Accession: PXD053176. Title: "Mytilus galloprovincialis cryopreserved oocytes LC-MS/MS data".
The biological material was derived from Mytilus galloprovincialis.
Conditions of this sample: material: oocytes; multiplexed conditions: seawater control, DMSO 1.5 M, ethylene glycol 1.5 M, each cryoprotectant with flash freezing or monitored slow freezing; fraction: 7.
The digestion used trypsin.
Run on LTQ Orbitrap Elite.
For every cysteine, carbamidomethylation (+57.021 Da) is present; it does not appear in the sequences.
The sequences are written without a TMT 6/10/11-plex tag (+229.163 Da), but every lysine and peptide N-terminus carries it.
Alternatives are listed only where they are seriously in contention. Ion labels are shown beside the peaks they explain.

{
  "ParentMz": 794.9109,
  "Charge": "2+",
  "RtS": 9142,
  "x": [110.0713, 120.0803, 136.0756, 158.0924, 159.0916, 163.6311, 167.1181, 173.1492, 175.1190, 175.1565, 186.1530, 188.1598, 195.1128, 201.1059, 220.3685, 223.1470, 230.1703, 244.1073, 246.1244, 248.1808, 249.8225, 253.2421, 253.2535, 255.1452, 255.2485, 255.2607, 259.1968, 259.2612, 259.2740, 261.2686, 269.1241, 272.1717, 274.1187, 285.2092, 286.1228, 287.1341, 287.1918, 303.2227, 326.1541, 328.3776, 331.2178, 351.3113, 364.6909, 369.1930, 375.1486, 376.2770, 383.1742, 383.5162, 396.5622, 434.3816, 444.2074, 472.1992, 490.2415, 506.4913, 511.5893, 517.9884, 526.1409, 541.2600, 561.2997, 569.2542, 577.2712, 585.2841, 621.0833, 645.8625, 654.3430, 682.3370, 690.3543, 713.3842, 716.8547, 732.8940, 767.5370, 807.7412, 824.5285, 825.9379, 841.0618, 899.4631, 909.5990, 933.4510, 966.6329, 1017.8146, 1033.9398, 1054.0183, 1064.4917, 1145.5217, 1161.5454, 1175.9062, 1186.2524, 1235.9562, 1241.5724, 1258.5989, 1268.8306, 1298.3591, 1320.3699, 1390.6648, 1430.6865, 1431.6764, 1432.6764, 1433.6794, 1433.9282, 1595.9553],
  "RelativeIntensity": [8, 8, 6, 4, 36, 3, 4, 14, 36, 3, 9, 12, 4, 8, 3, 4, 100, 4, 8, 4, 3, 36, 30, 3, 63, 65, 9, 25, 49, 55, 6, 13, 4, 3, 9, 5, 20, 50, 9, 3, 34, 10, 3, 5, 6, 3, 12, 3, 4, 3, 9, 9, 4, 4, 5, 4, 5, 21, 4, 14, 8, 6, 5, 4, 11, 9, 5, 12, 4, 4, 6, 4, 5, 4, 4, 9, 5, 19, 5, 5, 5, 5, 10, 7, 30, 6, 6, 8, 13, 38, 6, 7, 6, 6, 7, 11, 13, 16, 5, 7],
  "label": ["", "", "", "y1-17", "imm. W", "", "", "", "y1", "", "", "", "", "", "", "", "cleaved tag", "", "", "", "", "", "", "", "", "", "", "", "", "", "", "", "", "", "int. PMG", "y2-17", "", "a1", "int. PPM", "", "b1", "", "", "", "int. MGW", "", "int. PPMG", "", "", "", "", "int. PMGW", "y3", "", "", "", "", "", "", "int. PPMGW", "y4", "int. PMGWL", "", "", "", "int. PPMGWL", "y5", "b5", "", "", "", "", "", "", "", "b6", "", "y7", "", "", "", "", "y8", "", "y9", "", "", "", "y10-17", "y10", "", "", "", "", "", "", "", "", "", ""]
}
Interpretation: TPPMGWLSWER
Confidence: confident
Modified residues: only the fixed ones; Chemical formula: C71[13C]4H110N17[15N]O18S; Mass error: +0.1 ppm; Explained intensity: 39%; Bond coverage: 9 of 10; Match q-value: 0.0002; Residues the ladder does not order: W9-E10